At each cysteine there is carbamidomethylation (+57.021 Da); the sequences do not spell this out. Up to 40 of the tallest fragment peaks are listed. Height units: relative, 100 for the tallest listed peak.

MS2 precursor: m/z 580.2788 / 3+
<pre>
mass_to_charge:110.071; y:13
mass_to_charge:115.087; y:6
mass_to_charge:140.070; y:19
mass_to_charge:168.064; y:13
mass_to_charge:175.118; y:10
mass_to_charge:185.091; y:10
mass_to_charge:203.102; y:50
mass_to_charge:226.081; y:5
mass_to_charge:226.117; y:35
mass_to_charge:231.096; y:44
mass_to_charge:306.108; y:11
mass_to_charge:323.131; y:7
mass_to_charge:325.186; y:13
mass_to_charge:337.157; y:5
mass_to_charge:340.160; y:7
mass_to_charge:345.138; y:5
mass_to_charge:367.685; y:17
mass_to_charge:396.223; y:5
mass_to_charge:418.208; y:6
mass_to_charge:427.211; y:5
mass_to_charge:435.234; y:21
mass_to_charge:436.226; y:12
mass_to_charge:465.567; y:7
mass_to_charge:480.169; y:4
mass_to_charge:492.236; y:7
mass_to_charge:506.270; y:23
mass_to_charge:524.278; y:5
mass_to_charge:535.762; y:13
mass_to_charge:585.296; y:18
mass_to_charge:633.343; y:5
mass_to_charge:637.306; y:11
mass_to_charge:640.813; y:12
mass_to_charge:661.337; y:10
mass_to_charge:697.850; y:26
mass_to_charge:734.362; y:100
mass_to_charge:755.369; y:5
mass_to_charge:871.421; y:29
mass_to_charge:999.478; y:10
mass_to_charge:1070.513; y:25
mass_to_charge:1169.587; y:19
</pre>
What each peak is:
- 175.118: y1
- 435.234: y3
- 506.270: y4
- 637.306: y5
- 734.362: y6
- 367.685: y6(2+)
- 871.421: y7
- 999.478: y8
- 1070.513: y9
- 535.762: y9(2+)
- 1169.587: y10
- 585.296: y10(2+)
- 697.850: y12(2+)
- 465.567: y12(3+)
- 231.096: b2
- 345.138: b3
- 418.208: y3-17
- 640.813: y11-17(2+)
- 203.102: a2
- 226.117: internal PQ
- 325.186: internal PQV
- 340.160: internal NPQ
- 396.223: internal PQVA
- 436.226: internal VAQH
- 524.278: internal PQVAQ
- 661.337: internal PQVAQH
- 110.071: immonium H
Proposed peptide: TENPQVAQHPMAPYR
Reliability: confident, 99%
Molecular formula: C75H115N23O23S; Mass error: -6.4 ppm; Matched intensity: 84%; Bond coverage: 11 of 14; Source protein: RIB43A-like with coiled-coils protein 1 (RIBC1, Q8N443); Protein positions: 254-268; Organism: Homo sapiens; Observed mass: 1737.815 Da; Residues the ladder does not order: T1-E2, P4-Q5, P13-Y14

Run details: The sample material stems from Homo sapiens. The fragments were produced by HCD.